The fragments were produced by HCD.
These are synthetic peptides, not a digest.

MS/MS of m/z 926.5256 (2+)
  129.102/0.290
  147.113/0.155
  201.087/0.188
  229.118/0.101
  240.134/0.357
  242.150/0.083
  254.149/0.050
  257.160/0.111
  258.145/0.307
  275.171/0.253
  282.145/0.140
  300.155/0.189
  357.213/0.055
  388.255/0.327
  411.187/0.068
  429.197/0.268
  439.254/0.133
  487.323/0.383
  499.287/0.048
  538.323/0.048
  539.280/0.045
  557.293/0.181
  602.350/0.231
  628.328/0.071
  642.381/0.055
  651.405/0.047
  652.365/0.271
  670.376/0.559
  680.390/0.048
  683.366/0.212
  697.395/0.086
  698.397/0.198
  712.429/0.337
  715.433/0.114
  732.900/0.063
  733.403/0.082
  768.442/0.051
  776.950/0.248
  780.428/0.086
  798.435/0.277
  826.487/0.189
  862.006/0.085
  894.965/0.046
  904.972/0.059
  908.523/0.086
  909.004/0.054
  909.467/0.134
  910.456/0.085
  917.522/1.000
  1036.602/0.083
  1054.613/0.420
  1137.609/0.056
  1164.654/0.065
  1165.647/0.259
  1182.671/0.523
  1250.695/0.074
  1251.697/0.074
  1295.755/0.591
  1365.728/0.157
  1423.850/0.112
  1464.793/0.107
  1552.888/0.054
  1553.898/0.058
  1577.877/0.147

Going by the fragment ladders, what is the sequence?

Precursor at m/z 926.5256 and 2+, hence neutral mass 1851.037 Da.

y series (read from the C-terminus; start 19.018, water plus a proton):
y1 147.113: +128.095 = K
y2 275.171: +128.058 = Q
y3 388.255: +113.084 = L/I
y4 487.323: +99.068 = V
y5 602.350: +115.027 = D
y6 715.433: +113.083 = L/I
y? 1054.613: +339.180 = a gap, not read here
y? 1182.671: +128.058 = Q
y? 1295.755: +113.084 = L/I
y? 1423.850: +128.095 = K
y? 1552.888: +129.038 = E
Beyond the last y ion, up to the whole peptide (MH+): 299.16 = tentatively L/I + W, order unknown

b ladder as read from the N-terminus, with a proton (1.007) as the base:
b2 201.087: +200.080 = tentatively A + E, order unknown
b3 300.155: +99.068 = V
b4 429.197: +129.042 = E
b5 557.293: +128.096 = K
b6 670.376: +113.083 = L/I
b7 798.435: +128.059 = Q
b? 1137.609: +339.174 = a gap, not read here
b? 1250.695: +113.086 = L/I
b? 1365.728: +115.033 = D
b? 1464.793: +99.065 = V
b? 1577.877: +113.084 = L/I
From the last b ion to the whole peptide (MH+ - H2O): 256.16 = tentatively K + Q, order unknown

These steps get as far as [gap 200.080]VEKLQ[gap 339.174]LDVLQK, leaving the gaps open. Read L as L or I.

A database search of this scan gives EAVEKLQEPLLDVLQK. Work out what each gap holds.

200.080 Da is EA, whose residues add up to 200.080.
339.174 Da is EPL, whose residues add up to 339.179.
Peptide mass: 1851.035 Da (calculated).

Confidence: firm, 99%
Annotated peaks: y(1)-H2O = 129.10, y(1) = 147.11, b(2) = 201.09, VE internal = 229.12, LQ internal = 242.15, y(2)-H2O = 257.16, y(2)-NH3 = 258.15, y(2) = 275.17, b(3)-H2O = 282.15, b(3) = 300.16, VEK internal = 357.21, y(3) = 388.26, b(4)-H2O = 411.19, b(4) = 429.20, PLLD internal = 439.25, y(4) = 487.32, EKLQ internal = 499.29, PLLDV internal = 538.32, b(5)-H2O = 539.28, b(5) = 557.29, y(5) = 602.35, a(6) = 642.38, PLLDVL internal = 651.41, b(6)-H2O = 652.37, b(6) = 670.38, b(12)²⁺ = 683.37, y(12)²⁺ = 712.43, y(6) = 715.43, b(13)²⁺ = 732.90, b(13)²⁺ isotope = 733.40, y(13)-NH3²⁺ = 768.44, y(13)²⁺ = 776.95, b(7)-H2O = 780.43, b(7) = 798.44, y(14)²⁺ = 826.49, y(15)²⁺ = 862.01, b(8)-H2O = 909.47, b(8)-NH3 = 910.46, precursor-H2O²⁺ = 917.52, y(9)-H2O = 1036.60, y(9) = 1054.61, b(10) = 1137.61, y(10)-H2O = 1164.65, y(10)-NH3 = 1165.65, y(10) = 1182.67, b(11) = 1250.70, b(11) isotope = 1251.70, y(11) = 1295.76, b(12) = 1365.73, y(12) = 1423.85, b(13) = 1464.79, y(13) = 1552.89, y(13) isotope = 1553.90, b(14) = 1577.88